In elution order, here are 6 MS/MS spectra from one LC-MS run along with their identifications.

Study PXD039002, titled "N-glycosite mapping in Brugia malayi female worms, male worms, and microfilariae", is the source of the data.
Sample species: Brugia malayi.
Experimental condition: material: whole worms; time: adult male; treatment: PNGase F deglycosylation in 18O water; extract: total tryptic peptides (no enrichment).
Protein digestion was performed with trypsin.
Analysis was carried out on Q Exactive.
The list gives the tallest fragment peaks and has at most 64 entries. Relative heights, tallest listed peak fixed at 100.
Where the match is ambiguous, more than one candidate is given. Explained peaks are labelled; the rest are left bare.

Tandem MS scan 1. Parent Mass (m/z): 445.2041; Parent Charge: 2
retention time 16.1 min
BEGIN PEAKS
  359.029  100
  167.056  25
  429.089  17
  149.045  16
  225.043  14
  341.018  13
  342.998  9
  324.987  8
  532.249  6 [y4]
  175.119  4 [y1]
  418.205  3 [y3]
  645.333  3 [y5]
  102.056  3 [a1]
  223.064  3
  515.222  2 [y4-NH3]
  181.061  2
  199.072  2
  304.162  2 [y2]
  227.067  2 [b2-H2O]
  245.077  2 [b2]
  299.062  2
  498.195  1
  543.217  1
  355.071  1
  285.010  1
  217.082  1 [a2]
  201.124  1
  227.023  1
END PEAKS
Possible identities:
1. EDLNNER (good)

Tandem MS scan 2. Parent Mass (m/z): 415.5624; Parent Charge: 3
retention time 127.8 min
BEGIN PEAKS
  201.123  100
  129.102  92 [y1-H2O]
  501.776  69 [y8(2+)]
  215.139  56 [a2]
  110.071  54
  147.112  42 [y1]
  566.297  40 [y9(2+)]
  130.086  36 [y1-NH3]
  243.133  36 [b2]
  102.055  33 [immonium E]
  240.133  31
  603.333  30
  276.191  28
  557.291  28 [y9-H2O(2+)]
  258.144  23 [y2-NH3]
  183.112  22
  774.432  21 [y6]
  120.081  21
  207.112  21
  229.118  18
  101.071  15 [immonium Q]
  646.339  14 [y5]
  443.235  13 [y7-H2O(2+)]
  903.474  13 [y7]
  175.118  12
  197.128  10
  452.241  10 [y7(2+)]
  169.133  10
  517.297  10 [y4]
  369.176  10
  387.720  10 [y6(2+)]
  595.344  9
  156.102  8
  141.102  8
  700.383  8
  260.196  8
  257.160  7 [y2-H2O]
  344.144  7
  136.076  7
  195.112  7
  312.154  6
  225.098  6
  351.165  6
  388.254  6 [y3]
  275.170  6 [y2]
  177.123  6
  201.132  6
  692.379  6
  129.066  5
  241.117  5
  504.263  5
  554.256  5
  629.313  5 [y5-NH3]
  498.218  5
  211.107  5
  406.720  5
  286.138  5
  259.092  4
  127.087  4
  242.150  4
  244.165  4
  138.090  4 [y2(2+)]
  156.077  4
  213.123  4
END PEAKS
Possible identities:
1. LEVEKEELQK (firm)

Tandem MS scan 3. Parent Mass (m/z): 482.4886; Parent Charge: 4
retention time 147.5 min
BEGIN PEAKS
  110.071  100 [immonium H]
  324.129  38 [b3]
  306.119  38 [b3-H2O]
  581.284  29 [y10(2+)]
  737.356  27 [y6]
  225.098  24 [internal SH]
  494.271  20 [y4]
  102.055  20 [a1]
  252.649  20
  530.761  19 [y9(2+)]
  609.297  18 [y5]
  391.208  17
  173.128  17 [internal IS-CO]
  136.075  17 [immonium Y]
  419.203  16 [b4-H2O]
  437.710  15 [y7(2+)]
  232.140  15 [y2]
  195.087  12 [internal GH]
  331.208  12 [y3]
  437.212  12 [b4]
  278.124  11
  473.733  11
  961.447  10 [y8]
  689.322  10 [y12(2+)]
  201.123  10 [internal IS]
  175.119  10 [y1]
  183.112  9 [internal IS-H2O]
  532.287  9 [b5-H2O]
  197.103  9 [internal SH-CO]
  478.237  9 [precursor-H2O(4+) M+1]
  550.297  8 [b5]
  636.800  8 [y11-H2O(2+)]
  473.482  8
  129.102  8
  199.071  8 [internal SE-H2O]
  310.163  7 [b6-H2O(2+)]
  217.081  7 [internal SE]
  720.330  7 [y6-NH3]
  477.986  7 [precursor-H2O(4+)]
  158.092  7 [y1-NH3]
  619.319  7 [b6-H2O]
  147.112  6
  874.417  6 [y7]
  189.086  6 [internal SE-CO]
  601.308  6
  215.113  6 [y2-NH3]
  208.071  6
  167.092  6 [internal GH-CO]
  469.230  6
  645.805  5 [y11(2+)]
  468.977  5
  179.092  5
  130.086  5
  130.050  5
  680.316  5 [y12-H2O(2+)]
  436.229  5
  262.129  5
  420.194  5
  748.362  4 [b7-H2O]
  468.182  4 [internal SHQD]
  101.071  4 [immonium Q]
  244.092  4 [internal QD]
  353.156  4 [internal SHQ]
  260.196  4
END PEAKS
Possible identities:
1. EGHIISETVSHQDYVGR (firm)

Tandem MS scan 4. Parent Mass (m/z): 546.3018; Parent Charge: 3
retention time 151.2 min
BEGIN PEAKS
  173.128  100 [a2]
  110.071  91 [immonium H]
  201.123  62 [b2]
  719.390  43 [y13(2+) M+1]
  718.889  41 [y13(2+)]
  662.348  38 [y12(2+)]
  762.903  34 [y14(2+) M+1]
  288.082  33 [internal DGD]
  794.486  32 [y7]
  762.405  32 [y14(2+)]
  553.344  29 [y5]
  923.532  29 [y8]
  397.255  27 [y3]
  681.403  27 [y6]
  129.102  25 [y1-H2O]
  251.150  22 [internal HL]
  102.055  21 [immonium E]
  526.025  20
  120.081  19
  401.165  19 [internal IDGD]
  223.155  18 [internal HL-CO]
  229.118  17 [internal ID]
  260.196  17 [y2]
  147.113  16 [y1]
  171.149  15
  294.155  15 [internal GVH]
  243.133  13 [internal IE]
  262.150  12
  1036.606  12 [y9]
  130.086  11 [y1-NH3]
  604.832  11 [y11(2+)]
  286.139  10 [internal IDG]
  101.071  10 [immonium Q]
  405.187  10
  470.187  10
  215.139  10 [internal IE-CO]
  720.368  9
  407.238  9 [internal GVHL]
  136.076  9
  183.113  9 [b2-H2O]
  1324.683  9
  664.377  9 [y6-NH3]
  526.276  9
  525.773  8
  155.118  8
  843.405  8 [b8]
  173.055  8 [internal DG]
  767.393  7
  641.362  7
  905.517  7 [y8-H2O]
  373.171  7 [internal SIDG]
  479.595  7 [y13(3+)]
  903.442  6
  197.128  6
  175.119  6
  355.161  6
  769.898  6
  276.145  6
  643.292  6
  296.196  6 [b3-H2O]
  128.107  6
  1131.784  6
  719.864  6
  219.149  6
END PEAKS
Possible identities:
1. LSIDGDIELQGVHLK (firm)

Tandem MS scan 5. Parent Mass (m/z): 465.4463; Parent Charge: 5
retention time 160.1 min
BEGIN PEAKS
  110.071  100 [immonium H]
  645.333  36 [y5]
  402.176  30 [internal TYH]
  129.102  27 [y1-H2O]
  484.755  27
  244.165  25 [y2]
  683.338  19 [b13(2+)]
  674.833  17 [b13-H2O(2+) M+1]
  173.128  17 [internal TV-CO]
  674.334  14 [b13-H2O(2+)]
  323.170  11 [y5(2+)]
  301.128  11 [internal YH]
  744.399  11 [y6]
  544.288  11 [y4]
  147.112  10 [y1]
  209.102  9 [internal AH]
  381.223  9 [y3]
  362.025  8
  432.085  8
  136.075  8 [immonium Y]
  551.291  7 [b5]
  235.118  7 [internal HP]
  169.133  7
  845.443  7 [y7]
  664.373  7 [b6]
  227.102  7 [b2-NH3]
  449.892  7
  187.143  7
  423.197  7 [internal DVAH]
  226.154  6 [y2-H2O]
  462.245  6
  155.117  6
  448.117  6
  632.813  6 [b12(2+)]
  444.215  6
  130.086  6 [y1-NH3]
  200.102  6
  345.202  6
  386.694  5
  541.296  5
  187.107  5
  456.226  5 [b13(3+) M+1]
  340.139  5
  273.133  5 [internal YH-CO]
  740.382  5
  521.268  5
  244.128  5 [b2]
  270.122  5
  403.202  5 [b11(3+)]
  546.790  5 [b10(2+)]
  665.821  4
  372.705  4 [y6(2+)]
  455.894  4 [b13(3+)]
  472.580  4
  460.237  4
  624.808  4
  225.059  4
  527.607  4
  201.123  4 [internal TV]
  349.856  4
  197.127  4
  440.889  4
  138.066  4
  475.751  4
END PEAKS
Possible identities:
1. KDVAHIKDNADGTITVTYHPK (firm)

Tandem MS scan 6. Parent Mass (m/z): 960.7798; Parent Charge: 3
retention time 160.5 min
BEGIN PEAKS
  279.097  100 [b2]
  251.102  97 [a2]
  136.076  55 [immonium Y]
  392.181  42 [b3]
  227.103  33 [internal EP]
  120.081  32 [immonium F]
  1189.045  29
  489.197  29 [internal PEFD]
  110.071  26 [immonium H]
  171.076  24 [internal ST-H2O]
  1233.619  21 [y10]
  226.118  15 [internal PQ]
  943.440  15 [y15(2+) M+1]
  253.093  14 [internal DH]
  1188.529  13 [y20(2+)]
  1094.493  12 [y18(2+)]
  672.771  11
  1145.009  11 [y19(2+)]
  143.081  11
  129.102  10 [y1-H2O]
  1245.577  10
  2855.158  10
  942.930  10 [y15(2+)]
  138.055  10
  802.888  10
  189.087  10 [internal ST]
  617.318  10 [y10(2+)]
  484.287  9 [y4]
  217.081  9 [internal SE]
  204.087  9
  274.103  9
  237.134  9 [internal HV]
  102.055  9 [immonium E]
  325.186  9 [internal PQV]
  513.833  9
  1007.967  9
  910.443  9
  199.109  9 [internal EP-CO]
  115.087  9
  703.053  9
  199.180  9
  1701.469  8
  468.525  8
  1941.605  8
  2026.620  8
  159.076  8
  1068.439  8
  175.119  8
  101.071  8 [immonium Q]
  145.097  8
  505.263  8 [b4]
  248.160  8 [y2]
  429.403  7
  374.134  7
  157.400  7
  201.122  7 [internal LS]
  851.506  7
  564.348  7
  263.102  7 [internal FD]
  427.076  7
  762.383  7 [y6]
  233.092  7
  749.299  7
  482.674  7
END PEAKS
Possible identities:
1. DYLLSTSSEPEFDYPQVFYDHVTK (good)